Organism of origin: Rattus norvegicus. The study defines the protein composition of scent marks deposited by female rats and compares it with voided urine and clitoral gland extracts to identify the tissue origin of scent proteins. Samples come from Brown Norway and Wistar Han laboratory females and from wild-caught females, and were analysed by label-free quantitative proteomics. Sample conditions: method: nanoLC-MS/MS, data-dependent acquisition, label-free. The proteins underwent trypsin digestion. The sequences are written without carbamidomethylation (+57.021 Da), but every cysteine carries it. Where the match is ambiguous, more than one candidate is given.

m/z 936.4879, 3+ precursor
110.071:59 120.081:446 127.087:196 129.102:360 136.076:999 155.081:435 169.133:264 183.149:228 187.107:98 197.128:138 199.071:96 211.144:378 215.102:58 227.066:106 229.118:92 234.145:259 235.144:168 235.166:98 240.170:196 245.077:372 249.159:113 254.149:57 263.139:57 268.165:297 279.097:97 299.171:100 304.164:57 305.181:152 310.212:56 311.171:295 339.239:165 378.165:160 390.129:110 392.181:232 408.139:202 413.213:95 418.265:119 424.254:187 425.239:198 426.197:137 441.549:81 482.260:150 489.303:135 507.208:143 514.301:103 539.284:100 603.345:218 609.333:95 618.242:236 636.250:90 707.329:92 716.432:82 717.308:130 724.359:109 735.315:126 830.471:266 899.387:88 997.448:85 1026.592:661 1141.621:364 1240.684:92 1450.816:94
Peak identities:
ion	m/z
imm F	120.081
internal-GP-CO	127.087
y1-H2O	129.102
imm Y	136.076
internal-GP	155.081
internal-PV-CO	169.133
internal-PL-CO	183.149
internal-DV-CO	187.107
internal-PV	197.128
internal-PL	211.144
internal-DV	215.102
b2-H2O	227.066
internal-LD	229.118
y2	234.145
internal-VY-CO	235.144
b2	245.077
internal-VGP	254.149
internal-VY	263.139
internal-GPL	268.165
internal-DY	279.097
internal-INA	299.171
internal-VFG	304.164
y3	305.181
internal-PLV	310.212
internal-PVN	311.171
internal-DVY	378.165
b3-H2O	390.129
internal-DYL	392.181
b3	408.139
internal-NINA	413.213
y4	418.265
internal-PVNI	424.254
internal-PLVD	425.239
internal-DPVN	426.197
y5	489.303
internal-DYLD	507.208
y6	603.345
internal-PVNINA	609.333
b5-H2O	618.242
b5	636.250
y7	716.432
b6-H2O	717.308
b6	735.315
y8	830.471
b8	997.448
y10	1026.592
y11	1141.621
y12	1240.684
y14	1450.816
Match: EDYLDVYVFGVGPLVDPVNINALASK
Certainty: very strong, 99%
Mass error: -0.4 ppm; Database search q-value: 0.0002; Observed mass: 2806.442 Da; Residues the ladder does not order: E1-D2, L4-D5, Y7-V8, F9-G12, P13-L14, P17-V18, S25-K26